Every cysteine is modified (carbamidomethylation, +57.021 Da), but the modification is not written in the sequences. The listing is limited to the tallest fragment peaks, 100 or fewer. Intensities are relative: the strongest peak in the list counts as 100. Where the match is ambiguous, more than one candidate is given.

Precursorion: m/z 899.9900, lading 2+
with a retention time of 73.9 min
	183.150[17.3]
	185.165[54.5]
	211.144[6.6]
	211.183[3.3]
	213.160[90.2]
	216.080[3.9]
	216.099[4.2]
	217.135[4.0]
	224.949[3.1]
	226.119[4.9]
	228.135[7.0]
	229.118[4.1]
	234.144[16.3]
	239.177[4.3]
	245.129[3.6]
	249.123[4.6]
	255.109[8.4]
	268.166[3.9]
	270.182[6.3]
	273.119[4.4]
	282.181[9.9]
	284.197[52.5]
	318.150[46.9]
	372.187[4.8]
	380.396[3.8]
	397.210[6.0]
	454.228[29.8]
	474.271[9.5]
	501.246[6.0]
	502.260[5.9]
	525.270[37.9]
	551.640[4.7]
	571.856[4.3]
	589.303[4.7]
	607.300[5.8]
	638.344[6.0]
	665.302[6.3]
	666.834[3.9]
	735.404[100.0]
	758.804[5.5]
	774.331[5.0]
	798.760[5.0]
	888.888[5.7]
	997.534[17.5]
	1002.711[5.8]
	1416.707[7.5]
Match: LVAVGNTFVYPIAGYSK
Confidence: 0.99
Alternative assignments: none in contention
Mods: none
Theoretical neutral mass: 1797.9665 Da
Precursor error: -0.6 ppm
Intensity explained: 75%
Backbone bonds with an ion: 10 of 16
Order not shown by the fragments: L1-V2, G5-F8, V9-Y10, S16-K17
Peak annotations:
183.15,int(PI-CO)
185.17,a(2)
211.14,int(PI)
213.16,b(2)
216.10,int(NT)
228.14,int(AVG)
234.14,y(2)
249.12,int(TF)
255.11,int(GNT-H2O)
270.18,int(VAV)
273.12,int(GNT)
282.18,int(PIA)
284.20,b(3)
372.19,int(VGNT)
397.21,y(3)
454.23,y(4)
525.27,y(5)
638.34,y(6)
735.40,y(7)
997.53,y(9)
1416.71,y(13)

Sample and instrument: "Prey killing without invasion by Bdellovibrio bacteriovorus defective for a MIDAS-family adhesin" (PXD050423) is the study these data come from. The digestion used trypsin. The instrument was Q Exactive, and the fragmentation method was HCD.